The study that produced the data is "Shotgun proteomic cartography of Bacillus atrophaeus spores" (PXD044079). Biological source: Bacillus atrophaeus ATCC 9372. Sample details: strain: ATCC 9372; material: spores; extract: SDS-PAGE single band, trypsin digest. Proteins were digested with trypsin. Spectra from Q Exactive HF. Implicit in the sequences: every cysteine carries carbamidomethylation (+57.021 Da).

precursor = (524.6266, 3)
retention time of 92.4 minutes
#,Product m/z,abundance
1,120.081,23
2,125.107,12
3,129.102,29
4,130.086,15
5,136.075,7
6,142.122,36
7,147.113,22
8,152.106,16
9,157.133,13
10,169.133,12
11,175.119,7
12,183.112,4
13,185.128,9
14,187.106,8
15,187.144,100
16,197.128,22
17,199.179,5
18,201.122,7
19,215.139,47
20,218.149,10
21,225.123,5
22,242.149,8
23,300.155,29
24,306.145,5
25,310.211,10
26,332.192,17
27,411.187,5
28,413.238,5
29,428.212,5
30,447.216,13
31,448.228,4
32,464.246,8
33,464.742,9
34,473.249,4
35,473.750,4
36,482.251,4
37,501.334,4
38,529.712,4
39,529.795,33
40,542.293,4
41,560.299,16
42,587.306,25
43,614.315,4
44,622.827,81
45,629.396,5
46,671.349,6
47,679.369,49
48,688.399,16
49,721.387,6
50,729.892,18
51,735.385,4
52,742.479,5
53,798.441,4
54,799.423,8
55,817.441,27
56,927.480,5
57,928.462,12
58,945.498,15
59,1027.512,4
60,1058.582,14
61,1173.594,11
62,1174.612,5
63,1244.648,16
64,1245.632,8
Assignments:
| m/z | ion |
|---|---|
| 147.11 | y1+ |
| 218.15 | y2+ |
| 332.19 | y3+ |
| 447.22 | y4+ |
| 560.30 | y5+ |
| 688.40 | y6+ |
| 817.44 | y7+ |
| 945.50 | y8+ |
| 473.25 | y8++ |
| 1058.58 | y9+ |
| 529.80 | y9++ |
| 587.31 | y10++ |
| 1244.65 | y11+ |
| 622.83 | y11++ |
| 679.37 | y12++ |
| 729.89 | y13++ |
| 215.14 | b2+ |
| 129.10 | y1-H2O+ |
| 130.09 | y1-NH3+ |
| 201.12 | y2-NH3+ |
| 542.29 | y5-H2O+ |
| 799.42 | y7-H2O+ |
| 927.48 | y8-H2O+ |
| 464.25 | y8-H2O++ |
| 464.74 | y8-NH3++ |
| 614.32 | y11-NH3++ |
| 197.13 | b2-H2O+ |
| 310.21 | b3-H2O+ |
| 187.14 | a2+ |
| 157.13 | int(IA-CO) |
| 185.13 | int(IA) |
| 242.15 | int(LQ) |
| 300.16 | int(IAD) |
| 413.24 | int(IADL) |
| 428.21 | int(ADLQ) |
| 473.75 | y8++ 13C |
ID: LTIADLQEKIDNAK
ID confidence: 99%
Elemental formula: C68H118N18O24
Share of listed intensity explained: 76%
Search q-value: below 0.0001
Organism: Bacillus atrophaeus
Precursor neutral mass: 1570.858 Da